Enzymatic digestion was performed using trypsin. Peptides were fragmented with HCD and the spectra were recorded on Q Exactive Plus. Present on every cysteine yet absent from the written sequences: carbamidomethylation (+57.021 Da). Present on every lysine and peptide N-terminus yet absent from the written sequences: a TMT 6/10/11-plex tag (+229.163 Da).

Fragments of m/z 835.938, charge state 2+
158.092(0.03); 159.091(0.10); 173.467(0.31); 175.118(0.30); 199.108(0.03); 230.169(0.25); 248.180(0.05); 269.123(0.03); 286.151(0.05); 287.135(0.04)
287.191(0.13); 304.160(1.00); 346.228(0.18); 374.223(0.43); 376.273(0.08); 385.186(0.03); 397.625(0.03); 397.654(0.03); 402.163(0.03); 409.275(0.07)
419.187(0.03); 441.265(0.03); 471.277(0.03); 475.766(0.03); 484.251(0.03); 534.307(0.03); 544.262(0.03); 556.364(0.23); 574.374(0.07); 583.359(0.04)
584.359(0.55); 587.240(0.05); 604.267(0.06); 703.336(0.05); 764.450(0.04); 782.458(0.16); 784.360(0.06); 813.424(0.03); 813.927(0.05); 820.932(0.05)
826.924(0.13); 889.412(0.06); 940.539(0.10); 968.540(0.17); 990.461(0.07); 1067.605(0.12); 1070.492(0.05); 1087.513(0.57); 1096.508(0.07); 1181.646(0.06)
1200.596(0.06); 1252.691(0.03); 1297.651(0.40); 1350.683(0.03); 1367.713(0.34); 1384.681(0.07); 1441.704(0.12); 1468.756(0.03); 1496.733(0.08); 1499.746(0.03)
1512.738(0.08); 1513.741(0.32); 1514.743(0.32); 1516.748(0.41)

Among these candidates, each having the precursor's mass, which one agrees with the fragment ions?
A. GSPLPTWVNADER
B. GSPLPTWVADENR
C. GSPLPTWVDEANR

GSPLPTWVNADER, candidate A. Series b and y, matched ions: 22 for A, 18 for B and 18 for C.

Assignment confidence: 99%
Identified fragments:
* 158.092 = y1-NH3
* 159.091 = imm. W
* 175.118 = y1
* 199.108 = int. PT
* 230.169 = cleaved tag
* 286.151 = y2-H2O
* 287.135 = y2-NH3
* 287.191 = b1
* 304.160 = y2
* 346.228 = a2
* 374.223 = b2
* 385.186 = int. PTW
* 402.163 = y3-NH3
* 419.187 = y3
* 471.277 = b3
* 484.251 = int. PTWV
* 544.262 = y9(2+)
* 556.364 = a4
* 584.359 = b4
* 587.240 = y5-NH3
* 604.267 = y5
* 703.336 = y6
* 764.450 = b6-H2O
* 782.458 = b6
* 826.924 = precursor-H2O(2+)
* 889.412 = y7
* 940.539 = a7
* 968.540 = b7
* 990.461 = y8
* 1067.605 = b8
* 1070.492 = y9-NH3
* 1087.513 = y9
* 1181.646 = b9
* 1200.596 = y10
* 1252.691 = b10
* 1297.651 = y11
* 1350.683 = b11-NH3
* 1367.713 = b11
* 1384.681 = y12